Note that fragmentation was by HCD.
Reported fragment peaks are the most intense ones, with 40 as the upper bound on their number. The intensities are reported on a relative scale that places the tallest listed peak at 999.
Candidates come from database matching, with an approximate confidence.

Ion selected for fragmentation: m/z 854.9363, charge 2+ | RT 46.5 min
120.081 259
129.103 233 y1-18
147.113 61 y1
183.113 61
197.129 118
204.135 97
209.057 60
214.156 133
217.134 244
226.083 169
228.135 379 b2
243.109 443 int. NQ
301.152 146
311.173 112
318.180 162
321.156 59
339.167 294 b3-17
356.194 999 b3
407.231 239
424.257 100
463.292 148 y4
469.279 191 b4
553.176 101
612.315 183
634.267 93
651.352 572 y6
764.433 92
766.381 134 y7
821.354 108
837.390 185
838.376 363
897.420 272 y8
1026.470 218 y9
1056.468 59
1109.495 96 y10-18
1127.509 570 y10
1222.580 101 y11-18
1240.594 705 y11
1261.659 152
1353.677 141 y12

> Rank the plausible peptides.
INQILTEMDGMSTKK
Estimated confidence: confident

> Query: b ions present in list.
b2, b3 and b4.